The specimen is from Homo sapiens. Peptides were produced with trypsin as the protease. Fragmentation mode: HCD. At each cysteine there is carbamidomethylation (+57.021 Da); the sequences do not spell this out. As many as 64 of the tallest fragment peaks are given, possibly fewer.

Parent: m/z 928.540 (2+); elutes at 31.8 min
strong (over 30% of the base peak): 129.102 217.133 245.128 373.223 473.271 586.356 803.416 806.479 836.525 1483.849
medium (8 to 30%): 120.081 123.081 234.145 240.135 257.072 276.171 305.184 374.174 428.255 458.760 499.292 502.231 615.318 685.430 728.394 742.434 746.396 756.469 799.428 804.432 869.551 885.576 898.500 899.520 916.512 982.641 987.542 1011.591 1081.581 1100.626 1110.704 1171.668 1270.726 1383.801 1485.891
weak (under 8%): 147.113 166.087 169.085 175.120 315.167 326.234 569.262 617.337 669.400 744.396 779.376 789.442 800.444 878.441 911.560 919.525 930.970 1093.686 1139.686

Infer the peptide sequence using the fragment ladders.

Precursor m/z 928.540 at 2+ works out to 1855.065 Da neutral mass.

y series, C-terminal residue first, counted from water plus a proton (19.018):
y1 147.113: +128.095 = K
y2 234.145: +87.032 = S
y3 305.184: +71.039 = A
y5 473.271: +168.087 = a mass that would fit A + P
y6 586.356: +113.085 = L/I
y7 685.430: +99.074 = V
y8 756.469: +71.039 = A
y9 869.551: +113.082 = L/I
y10 982.641: +113.090 = L/I
y11 1110.704: +128.063 = Q
y? 1483.849: +373.145 = an unassigned stretch
Subtracting the last y ion from MH+: 372.22 = an unassigned stretch

With a proton (1.007) as the starting point, the b ladder from the N-terminus reads:
b2 245.128: +244.121 = a mass that would fit F + P, or L/I + M
b3 373.223: +128.095 = K
b5 617.337: +244.114 = a mass that would fit F + P, or L/I + M
b6 746.396: +129.059 = E
b8 987.542: +241.146 = a mass that would fit L/I + Q
b9 1100.626: +113.084 = L/I
b10 1171.668: +71.042 = A
b11 1270.726: +99.058 = V
b12 1383.801: +113.075 = L/I

Sequence with mass gaps: {244.121}K{244.114}EQLLAVL{168.087}ASK. Mass does not tell L from I, so L stands for either.

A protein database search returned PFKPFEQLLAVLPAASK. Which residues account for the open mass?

Gap 244.121 -> PF (244.121)
Gap 244.114 -> PF (244.121)
Gap 168.087 -> PA (168.090)
The whole peptide comes to 1855.061 Da, against 1855.065 measured.

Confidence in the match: 99%
Peak annotations:
imm(F): 120.08
y1-H2O: 129.10
y1: 147.11
a2: 217.13
y2: 234.15
int PAA: 240.14
b2: 245.13
int FK: 276.17
y3: 305.18
b3: 373.22
int PFE: 374.17
y5: 473.27
int PFEQ: 502.23
y6: 586.36
int PFEQL: 615.32
b5: 617.34
y7: 685.43
b6-H2O: 728.39
y14++: 742.43
b6: 746.40
y8: 756.47
y15++: 806.48
y9: 869.55
precursor-H2O++: 919.53
y10: 982.64
b8: 987.54
y11-NH3: 1093.69
b9: 1100.63
y11: 1110.70
b10: 1171.67
b11: 1270.73
b12: 1383.80
y14: 1483.85